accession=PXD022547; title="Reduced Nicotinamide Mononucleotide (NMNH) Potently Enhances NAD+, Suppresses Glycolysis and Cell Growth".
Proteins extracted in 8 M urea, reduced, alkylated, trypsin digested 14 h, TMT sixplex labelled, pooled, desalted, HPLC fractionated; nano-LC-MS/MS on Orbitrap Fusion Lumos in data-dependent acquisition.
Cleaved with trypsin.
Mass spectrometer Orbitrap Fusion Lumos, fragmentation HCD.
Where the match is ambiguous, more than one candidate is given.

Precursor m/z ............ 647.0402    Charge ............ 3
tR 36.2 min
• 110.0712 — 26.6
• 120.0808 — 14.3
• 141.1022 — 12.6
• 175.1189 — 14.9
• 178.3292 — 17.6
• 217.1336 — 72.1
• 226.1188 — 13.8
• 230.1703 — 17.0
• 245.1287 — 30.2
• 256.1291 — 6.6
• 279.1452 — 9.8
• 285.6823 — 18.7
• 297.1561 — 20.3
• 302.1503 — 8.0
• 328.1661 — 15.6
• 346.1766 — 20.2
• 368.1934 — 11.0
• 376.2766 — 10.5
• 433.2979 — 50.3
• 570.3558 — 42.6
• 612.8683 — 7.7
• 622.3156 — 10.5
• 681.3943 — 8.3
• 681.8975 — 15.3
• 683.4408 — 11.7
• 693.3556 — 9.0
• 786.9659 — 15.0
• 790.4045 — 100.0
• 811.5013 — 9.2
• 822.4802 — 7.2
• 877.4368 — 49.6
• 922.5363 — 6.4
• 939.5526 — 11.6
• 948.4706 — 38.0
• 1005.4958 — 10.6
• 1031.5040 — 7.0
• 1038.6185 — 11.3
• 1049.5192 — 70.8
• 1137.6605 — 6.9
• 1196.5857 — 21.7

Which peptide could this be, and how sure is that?
APQAPLHSVVQQLHGK(+229.16)
Estimated confidence: 0.99

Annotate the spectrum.
mz,ion
433.2979,y2
570.3558,y3
110.0712,imm H
297.1561,b3
285.6823,y3 2+
230.1703,whole tag
141.1022,a2
683.4408,y4
939.5526,y6
1038.6185,y7
368.1934,b4
376.2766,y1
279.1452,b3-H2O
811.5013,y5
681.3943,y10 2+
612.8683,y9 2+
922.5363,y6-NH3

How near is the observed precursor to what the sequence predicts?
The calculated m/z equals 647.0407; accordingly, the error equals -0.7 ppm.